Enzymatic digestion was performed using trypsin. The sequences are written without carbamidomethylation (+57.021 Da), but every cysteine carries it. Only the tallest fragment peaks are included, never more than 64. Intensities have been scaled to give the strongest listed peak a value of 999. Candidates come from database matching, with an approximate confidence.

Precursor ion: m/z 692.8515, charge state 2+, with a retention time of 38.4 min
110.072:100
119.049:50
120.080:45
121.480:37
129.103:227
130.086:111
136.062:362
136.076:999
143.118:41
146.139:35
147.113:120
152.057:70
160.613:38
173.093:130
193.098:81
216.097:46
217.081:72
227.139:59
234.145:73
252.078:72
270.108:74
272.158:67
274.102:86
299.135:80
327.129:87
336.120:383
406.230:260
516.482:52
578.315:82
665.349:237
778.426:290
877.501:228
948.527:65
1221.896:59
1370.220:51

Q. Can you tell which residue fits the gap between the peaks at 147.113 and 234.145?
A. The gap amounts to 87.032; the matching residue is serine (S) at residue mass 87.032.

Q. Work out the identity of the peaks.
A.
  147.113 y1 +K
  234.145 y2 +S
  406.230 y4 +TA
  578.315 y6 +TA
  665.349 y7 +S
  778.426 y8 +L
  877.501 y9 +V
  336.120 b3 +YGD
  129.103 y1-H2O
  130.086 y1-NH3
  193.098 a2
  173.093 int. TA
  217.081 int. DT
  272.158 int. TAV
  274.102 int. GDT
  136.076 imm. Y

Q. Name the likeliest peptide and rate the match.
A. YGDTAVLSTATASK
Conf.: almost certain

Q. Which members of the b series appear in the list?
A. b3.